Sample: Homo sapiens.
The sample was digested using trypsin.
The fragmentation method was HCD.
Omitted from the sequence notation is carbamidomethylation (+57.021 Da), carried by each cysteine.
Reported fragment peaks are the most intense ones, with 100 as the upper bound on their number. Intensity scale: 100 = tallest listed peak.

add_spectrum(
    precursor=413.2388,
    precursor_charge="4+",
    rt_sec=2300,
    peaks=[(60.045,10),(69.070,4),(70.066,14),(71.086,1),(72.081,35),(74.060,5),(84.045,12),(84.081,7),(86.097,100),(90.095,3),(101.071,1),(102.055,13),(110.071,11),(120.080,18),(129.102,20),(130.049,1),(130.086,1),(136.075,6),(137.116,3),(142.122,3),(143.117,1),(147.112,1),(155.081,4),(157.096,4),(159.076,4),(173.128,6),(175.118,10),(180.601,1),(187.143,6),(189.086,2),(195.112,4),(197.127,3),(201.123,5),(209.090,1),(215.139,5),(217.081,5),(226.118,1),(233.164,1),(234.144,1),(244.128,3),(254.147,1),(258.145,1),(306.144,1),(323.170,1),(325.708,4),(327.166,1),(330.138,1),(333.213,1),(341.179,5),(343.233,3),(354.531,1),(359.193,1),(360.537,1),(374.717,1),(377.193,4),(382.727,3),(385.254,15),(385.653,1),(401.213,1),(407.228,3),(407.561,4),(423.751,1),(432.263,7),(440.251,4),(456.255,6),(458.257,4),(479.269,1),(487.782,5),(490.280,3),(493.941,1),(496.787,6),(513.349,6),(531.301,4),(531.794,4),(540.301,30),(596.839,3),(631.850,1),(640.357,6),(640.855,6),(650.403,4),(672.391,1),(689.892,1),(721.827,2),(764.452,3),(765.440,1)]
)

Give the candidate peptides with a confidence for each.
LTGVSISQ[Deamidated]VNHKPLR
How sure: secure
Other contenders: none in contention

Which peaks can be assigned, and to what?
175.118 (y1) | 385.254 (y3) | 513.349 (y4) | 650.403 (y5) | 325.708 (y5^2+) | 764.452 (y6) | 382.727 (y6^2+) | 432.263 (y7^2+) | 496.787 (y8^2+) | 540.301 (y9^2+) | 360.537 (y9^3+) | 596.839 (y10^2+) | 640.357 (y11^2+) | 689.892 (y12^2+) | 479.269 (y13^3+) | 215.139 (b2) | 458.257 (b5) | 423.751 (y7-NH3^2+) | 531.301 (y9-H2O^2+) | 531.794 (y9-NH3^2+) | 631.850 (y11-NH3^2+) | 197.127 (b2-H2O) | 254.147 (b3-H2O) | 440.251 (b5-H2O) | 187.143 (a2) | 129.102 (int(GV-CO)) | 157.096 (int(GV)) | 159.076 (int(TG)) | 173.128 (int(SI-CO)) | 189.086 (int(SQ[Deamidated]-CO)) | 201.123 (int(SI)) | 217.081 (int(SQ[Deamidated])) | 226.118 (int(GVS-H2O)) | 244.128 (int(GVS)) | 258.145 (int(TGV)) | 60.045 (imm. S) | 70.066 (imm. P) | 72.081 (imm. V) | 74.060 (imm. T) | 84.081 (imm. K-NH3) | 86.097 (imm. L/I) | 110.071 (imm. H) | 640.855 (y11^2+ 13C)

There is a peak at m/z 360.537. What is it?
m/z 360.537 is y9^3+: the last 9 residues (SQVNHKPLR), charge 3+.

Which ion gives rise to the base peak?
m/z 86.097 corresponds to imm. L/I, i.e. the immonium ion of leucine or isoleucine.